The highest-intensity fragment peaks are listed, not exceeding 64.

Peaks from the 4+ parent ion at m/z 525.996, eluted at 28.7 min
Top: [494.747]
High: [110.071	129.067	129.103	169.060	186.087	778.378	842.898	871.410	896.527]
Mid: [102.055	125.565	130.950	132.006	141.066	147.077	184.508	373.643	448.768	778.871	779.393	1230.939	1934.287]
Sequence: GQSSGEDEDYHPSKPRPSK
Estimated confidence: strong, 90%
Chemical formula: C87H133N27O34; Explained intensity: 45%; Bond coverage: 5 of 18; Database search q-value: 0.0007; Species: Physcomitrium patens
Fragment assignments: 102.055 = immonium E | 110.071 = immonium H | 129.103 = y(1)-H2O | 169.060 = b(2)-NH3 | 186.087 = b(2) | 448.768 = y(8)++ | 778.378 = y(13)++ | 842.898 = y(14)++ | 871.410 = y(15)++ | 896.527 = y(8)

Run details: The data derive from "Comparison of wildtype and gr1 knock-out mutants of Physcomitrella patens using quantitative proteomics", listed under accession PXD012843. The biological source of the sample is Physcomitrium patens. Conditions of this sample: material: protonema; treatment: high light; time: 1 h; mixed genotypes: wild type background (plastid roGFP2 sensor line) and gr1 knockout. The sample was digested using trypsin. Tandem mass spectra were obtained on Q Exactive by means of HCD fragmentation.